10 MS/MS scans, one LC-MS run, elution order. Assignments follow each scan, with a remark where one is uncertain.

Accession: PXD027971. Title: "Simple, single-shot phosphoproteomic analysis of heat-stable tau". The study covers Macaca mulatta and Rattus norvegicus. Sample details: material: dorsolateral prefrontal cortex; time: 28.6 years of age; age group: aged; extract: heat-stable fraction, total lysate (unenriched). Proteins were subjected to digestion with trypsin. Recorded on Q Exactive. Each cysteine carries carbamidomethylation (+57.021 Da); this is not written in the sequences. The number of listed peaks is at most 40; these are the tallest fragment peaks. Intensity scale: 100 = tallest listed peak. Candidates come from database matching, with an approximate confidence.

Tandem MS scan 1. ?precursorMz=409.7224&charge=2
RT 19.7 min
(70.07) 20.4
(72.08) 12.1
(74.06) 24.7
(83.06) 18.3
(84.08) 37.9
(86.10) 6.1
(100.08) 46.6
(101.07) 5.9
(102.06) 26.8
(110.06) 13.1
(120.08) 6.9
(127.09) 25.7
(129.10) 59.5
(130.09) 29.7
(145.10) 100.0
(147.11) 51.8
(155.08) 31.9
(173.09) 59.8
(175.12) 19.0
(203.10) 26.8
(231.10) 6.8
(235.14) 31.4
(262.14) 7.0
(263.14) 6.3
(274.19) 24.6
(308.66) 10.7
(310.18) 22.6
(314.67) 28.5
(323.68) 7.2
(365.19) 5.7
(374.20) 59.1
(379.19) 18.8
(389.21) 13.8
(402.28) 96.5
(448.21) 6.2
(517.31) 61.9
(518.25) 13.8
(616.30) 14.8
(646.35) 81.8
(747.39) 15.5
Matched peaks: 147.11 y1+, 402.28 y3+, 517.31 y4+, 646.35 y5+, 323.68 y5++, 747.39 y6+, 374.20 y6++, 173.09 b2+, 129.10 y1-H2O+, 130.09 y1-NH3+, 314.67 y5-H2O++, 365.19 y6-H2O++, 155.08 b2-H2O+, 145.10 a2+, 203.10 int TE-CO, 231.10 int TE, 72.08 imm V, 74.06 imm T, 84.08 imm K-NH3, 102.06 imm E
Peptide call: ATEDVRK - confident

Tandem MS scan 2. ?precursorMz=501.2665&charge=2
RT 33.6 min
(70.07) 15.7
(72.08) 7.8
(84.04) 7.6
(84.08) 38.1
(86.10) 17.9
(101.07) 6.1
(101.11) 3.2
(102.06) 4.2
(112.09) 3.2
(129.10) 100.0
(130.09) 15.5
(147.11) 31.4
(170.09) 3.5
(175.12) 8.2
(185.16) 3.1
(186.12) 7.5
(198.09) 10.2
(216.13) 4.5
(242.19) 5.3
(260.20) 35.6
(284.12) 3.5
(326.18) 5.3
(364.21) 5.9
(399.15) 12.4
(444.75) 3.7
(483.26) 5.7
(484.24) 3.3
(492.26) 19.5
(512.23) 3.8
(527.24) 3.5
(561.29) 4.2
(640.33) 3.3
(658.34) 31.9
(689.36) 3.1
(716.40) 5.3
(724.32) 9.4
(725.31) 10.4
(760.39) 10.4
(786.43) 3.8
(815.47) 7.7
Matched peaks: 147.11 y1+, 260.20 y2+, 561.29 y5+, 658.34 y6+, 786.43 y7+, 129.10 y1-H2O+, 130.09 y1-NH3+, 242.19 y2-H2O+, 640.33 y6-H2O+, 198.09 b2-H2O+, 326.18 b3-H2O+, 724.32 b7-H2O+, 725.31 b7-NH3+, 101.07 a1+, 492.26 precursor-H2O++, 216.13 int SK, 284.12 int PGE, 399.15 int PGED, 512.23 int PGEDL, 70.07 imm P, 84.04 imm E-H2O, 84.08 imm K-NH3, 86.10 imm L/I, 101.11 imm K, 102.06 imm E
Peptide call: QSKPGEDLK - confident

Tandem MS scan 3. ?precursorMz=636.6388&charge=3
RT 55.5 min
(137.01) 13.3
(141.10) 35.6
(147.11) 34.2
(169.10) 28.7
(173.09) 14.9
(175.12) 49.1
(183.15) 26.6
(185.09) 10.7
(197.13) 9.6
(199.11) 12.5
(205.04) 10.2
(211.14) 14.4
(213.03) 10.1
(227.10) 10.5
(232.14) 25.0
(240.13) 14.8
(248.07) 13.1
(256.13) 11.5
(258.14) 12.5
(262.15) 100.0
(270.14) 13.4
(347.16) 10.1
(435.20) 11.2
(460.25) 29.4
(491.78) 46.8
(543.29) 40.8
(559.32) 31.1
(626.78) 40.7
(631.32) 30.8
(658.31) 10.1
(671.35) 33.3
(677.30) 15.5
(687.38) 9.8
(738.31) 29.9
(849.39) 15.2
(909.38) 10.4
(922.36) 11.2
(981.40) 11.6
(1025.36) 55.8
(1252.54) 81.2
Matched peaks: 175.12 y1+, 262.15 y2+, 738.31 y6+, 1252.54 y11+, 626.78 y11++, 677.30 y12++, 849.39 y16++, 211.14 b2+, 183.15 a2+, 270.14 int PAT
Peptide call: LPATTATPDSSKTEMDSR - probable

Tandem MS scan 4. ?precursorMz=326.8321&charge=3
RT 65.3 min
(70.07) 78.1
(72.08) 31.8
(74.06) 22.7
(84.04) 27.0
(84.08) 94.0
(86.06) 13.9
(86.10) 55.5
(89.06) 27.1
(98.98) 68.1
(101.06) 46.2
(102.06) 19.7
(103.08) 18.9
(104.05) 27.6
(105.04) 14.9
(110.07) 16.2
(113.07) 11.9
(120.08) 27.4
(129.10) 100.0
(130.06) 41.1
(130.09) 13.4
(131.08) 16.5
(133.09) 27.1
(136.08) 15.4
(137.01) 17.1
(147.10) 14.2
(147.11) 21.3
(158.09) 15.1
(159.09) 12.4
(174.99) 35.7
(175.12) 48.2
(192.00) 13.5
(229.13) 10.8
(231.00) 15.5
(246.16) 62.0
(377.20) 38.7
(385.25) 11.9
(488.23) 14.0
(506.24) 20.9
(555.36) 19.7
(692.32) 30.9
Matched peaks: 175.12 y1+, 246.16 y2+, 377.20 y3+, 506.24 y4+, 692.32 y5+, 158.09 y1-NH3+, 229.13 y2-NH3+, 488.23 y4-H2O+, 131.08 a2+, 74.06 imm T, 84.04 imm E-H2O, 84.08 imm K-NH3, 102.06 imm E, 104.05 imm M, 159.09 imm W
Peptide call: GTKWEMAR - confident

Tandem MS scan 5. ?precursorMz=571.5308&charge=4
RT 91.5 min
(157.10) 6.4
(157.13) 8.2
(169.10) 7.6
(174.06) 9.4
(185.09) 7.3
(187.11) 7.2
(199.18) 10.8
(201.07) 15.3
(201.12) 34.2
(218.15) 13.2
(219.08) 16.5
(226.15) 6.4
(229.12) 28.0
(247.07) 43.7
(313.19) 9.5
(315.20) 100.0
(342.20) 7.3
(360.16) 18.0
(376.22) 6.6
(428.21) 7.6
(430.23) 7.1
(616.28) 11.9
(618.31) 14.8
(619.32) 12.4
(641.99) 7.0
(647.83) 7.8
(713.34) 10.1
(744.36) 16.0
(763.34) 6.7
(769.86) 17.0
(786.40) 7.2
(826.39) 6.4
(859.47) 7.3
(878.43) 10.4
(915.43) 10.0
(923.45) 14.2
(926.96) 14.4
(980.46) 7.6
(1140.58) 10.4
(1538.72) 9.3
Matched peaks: 218.15 y2+, 315.20 y3+, 430.23 y4+, 786.40 y7+, 915.43 y8+, 1140.58 y10+, 619.32 y11++, 647.83 y12++, 878.43 y16++, 926.96 y17++, 618.31 y17+++, 641.99 y18+++, 247.07 b2+, 360.16 b3+, 201.12 y2-NH3+, 826.39 y15-NH3++, 219.08 a2+, 157.10 int PS-CO, 169.10 int AP, 185.09 int PS, 226.15 int PK, 229.12 int DL, 313.19 int PSK, 428.21 int PSKD, 616.28 int PSKDMG
Peptide call: MDLAPSKDMGPPKENEIDPAK - confident

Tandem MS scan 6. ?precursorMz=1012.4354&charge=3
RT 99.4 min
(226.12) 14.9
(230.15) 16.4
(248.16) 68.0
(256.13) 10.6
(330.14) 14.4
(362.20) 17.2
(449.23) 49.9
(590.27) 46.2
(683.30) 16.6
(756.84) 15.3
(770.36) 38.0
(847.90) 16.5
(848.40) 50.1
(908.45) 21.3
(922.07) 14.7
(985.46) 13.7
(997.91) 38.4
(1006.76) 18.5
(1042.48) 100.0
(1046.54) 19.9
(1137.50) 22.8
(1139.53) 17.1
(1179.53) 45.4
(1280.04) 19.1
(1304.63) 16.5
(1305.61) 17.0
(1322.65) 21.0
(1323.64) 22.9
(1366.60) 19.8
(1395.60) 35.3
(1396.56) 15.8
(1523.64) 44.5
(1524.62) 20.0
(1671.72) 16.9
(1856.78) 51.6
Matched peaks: 248.16 y2+, 362.20 y3+, 449.23 y4+, 770.36 y7+, 985.46 y9+, 1042.48 y10+, 1179.53 y11+, 590.27 y11++, 683.30 y13++, 756.84 y14++, 1280.04 y23++, 330.14 b4+, 1137.50 b10+, 1395.60 b12+, 1523.64 b14+, 1856.78 b17+, 230.15 y2-H2O+, 1006.76 precursor-NH3+++
Peptide call: SANGFPYREDEEGAFGEHGSQGTYSNTK - probable

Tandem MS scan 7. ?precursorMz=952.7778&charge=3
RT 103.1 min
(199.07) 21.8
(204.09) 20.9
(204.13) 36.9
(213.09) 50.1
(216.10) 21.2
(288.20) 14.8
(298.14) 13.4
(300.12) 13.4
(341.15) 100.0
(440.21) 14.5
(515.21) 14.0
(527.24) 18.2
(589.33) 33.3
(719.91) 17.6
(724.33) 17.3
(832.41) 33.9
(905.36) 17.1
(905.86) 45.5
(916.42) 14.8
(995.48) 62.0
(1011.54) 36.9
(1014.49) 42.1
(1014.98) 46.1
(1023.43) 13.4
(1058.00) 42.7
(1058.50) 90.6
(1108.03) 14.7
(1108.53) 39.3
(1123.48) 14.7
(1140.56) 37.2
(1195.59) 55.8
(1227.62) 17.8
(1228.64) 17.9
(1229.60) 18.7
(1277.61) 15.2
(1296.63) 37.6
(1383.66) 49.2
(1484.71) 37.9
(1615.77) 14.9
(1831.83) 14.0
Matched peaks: 204.13 y2+, 589.33 y5+, 832.41 y7+, 995.48 y8+, 1195.59 y10+, 1296.63 y11+, 1383.66 y12+, 1484.71 y13+, 1615.77 y14+, 1831.83 y16+, 916.42 y16++, 1014.49 y18++, 1058.00 y19++, 1277.61 y23++, 216.10 b2+, 515.21 b5+, 199.07 b2-NH3+, 724.33 b7-H2O+, 213.09 int PD, 300.12 int SPD, 341.15 int PDQ, 440.21 int PDQV, 527.24 int PDQVS, 1058.50 y19++ isotope
Peptide call: QSSPDQVSPVSEMTSTSLYQDKQEGK - confident

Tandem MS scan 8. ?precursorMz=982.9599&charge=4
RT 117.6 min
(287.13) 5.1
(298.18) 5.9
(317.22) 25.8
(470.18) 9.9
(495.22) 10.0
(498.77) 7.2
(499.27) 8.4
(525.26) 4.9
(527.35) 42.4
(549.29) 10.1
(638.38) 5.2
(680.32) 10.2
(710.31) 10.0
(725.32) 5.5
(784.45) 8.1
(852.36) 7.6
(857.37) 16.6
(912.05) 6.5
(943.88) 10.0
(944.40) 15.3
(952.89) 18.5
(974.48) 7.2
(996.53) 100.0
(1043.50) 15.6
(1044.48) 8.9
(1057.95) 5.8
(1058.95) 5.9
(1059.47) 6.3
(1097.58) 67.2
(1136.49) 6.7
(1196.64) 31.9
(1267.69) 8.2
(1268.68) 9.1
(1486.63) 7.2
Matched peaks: 317.22 y3+, 527.35 y5+, 784.45 y7+, 996.53 y9+, 498.77 y9++, 1097.58 y10+, 549.29 y10++, 1196.64 y11+, 1267.69 y12+, 495.22 b4+, 710.31 b6+, 857.37 b7+, 1486.63 b13+, 952.89 b17++, 1057.95 b19++, 638.38 y6-NH3+, 943.88 b17-H2O++, 1136.49 b21-NH3++, 287.13 int SQA, 298.18 int SPL, 470.18 int PDEQ, 680.32 int PDEQPI, 499.27 y9++ isotope
Peptide call: HEEVSQFKEEGDASEDSPLSSASSQAVTPDEQPILGK - probable

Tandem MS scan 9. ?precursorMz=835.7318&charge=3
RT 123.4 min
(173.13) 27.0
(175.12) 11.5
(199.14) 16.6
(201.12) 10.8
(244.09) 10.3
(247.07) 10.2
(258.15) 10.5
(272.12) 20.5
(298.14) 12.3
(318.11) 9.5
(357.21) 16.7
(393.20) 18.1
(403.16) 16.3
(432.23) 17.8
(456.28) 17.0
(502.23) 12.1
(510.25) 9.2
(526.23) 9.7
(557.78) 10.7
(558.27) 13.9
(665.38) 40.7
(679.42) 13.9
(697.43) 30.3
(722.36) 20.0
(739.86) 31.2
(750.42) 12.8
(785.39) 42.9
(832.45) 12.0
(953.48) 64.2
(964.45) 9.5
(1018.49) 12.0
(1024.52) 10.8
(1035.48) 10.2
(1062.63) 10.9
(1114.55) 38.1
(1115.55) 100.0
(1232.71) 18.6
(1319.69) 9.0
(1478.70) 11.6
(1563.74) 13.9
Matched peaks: 175.12 y1+, 785.39 y8+, 393.20 y8++, 953.48 y10+, 1024.52 y11+, 272.12 b3+, 403.16 b4+, 502.23 b5+, 298.14 int EAP, 510.25 int PDLPS, 526.23 int PSPPM[Oxidation]
Peptide call: AAEMVPDLPSPPM[Oxidation]EAPAPASNPSGR - likely; alternatively AAEM[Oxidation]VPDLPSPPMEAPAPASNPSGR - unlikely

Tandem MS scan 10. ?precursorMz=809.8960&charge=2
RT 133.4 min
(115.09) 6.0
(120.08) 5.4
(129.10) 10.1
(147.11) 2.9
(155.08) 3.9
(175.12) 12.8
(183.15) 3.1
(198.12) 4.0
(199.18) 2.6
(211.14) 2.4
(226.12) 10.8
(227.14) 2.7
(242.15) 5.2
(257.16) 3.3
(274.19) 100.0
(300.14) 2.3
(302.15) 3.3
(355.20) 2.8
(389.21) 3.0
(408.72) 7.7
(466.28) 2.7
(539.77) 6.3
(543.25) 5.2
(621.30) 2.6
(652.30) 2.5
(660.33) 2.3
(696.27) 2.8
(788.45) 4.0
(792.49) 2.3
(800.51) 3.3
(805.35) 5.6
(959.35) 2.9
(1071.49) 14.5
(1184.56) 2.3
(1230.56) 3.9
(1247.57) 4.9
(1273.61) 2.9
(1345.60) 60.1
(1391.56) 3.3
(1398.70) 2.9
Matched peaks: 175.12 y1+, 274.19 y2+, 389.21 y3+, 660.33 y6+, 408.72 y7++, 539.77 y9++, 227.14 b2+, 355.20 b3+, 1345.60 b12+, 257.16 y2-NH3+, 1247.57 y11-NH3+, 242.15 int LQ, 120.08 imm F
Peptide call: [Acetyl]-ALQADFDRAAEDVR - confident